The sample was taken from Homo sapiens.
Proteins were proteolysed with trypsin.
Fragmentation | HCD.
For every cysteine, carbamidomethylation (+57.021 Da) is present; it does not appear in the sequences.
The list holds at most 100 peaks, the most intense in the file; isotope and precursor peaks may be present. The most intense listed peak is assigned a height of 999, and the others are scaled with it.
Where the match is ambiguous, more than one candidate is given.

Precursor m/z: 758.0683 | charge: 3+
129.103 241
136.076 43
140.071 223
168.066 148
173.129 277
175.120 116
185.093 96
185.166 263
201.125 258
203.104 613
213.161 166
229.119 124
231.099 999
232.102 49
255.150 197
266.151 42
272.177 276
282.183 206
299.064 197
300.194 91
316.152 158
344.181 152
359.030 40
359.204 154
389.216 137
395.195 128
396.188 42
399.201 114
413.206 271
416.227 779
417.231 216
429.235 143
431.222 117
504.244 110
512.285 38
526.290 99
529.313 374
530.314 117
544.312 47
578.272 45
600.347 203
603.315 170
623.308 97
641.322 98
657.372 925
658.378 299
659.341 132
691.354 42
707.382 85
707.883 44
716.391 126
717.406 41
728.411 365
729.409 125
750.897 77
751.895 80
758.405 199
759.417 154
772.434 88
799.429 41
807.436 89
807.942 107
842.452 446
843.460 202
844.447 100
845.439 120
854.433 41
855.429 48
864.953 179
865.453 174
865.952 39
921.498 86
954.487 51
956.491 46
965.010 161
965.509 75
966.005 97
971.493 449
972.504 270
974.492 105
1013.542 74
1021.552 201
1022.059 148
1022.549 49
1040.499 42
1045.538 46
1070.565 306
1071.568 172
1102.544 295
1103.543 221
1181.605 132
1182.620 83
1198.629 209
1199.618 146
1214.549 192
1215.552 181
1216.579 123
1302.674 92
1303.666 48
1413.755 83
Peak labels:
y1 +R: 175.12
y3 +PS: 359.20
y4 +G: 416.23
y5 +I: 529.31
y6 +A: 600.35
y7 +G: 657.37
y8 +A: 728.41
y9 +N: 842.45
y10 +E: 971.49
y11 +V: 1070.57
y12 +Q: 1198.63
y14 +SK: 1413.76
y14++: 707.38
y15++ +S: 750.90
y16++ +I: 807.44
y17++ +D: 864.95
y18++ +I: 921.50
y19++ +S: 965.01
y20++ +L: 1021.55
b2 +TE: 231.10
b3 +L: 344.18
b4 +S: 431.22
y4-NH3: 399.20
y5-NH3: 512.29
y12-NH3: 1181.61
y19-NH3++: 956.49
b4-H2O: 413.21
b5-H2O: 526.29
b6-H2O: 641.32
a2: 203.10
internal LS-CO: 173.13
internal PS: 185.09
internal LS: 201.13
internal ID: 229.12
internal SID: 316.15
internal LSID: 429.24
b2 isotope: 232.10
y4 isotope: 417.23
y5 isotope: 530.31
y7 isotope: 658.38
y14++ isotope: 707.88
y8 isotope: 729.41
y16++ isotope: 807.94
y9 isotope: 843.46
y17++ isotope: 865.45
y17++ 2nd isotope: 865.95
y19++ isotope: 965.51
y19++ 2nd isotope: 966.01
y10 isotope: 972.50
y20++ isotope: 1022.06
y11 isotope: 1071.57
Possible identities:
#1 TELSIDISSKQVENAGAIGPSR 0.99
Elemental formula: C95H162N28O36; Source protein: Septin-9 (SEPTIN9, Q9UHD8); Protein positions: 108-129; Organism: Homo sapiens; Observed mass: 2271.183 Da; Order not fixed by the main ion series: T1-E2, S9-K10, P20-S21